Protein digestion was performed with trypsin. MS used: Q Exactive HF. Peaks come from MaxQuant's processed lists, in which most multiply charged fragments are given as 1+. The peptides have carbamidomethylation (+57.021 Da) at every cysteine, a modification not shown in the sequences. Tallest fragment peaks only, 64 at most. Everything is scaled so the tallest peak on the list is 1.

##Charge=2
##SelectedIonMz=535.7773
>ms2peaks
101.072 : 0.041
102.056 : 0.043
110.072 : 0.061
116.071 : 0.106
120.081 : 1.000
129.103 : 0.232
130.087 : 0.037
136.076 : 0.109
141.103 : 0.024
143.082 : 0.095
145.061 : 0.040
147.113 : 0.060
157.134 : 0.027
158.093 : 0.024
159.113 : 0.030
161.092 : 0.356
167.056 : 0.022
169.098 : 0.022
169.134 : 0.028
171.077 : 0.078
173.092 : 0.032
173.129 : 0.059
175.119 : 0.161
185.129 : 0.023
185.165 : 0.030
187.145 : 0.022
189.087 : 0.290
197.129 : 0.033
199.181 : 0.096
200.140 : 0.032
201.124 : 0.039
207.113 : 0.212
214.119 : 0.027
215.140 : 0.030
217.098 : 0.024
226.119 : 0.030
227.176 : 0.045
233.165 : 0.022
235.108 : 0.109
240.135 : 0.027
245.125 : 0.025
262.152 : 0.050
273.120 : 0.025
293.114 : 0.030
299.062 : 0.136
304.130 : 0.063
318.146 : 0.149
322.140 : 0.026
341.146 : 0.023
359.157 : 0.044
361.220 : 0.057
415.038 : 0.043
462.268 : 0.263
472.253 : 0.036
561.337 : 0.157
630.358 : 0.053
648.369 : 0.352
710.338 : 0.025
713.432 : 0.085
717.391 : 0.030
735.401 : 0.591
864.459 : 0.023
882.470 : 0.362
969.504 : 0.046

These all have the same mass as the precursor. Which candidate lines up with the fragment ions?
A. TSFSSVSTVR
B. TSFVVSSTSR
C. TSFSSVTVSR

(C)
Matched b and y ions: 8 for A, 6 for B and 11 for C.

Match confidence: 0.99
Fragment matches:
120.081	imm(F)
735.401	y7
882.470	y8
161.092	a2
648.369	y6
189.087	b2
462.268	y4
207.113	int(SF-CO)
175.119	y1
561.337	y5
318.146	b3-H2O
235.108	int(SF)
171.077	b2-H2O
304.130	int(SFS-H2O)
173.129	int(VT-CO)
361.220	y3
630.358	y6-H2O
262.152	y2
969.504	y9
201.124	int(VT)
717.391	y7-H2O
322.140	int(SFS)
245.125	y2-NH3
710.338	b7
217.098	int(SF-H2O)
158.093	y1-NH3
864.459	y8-H2O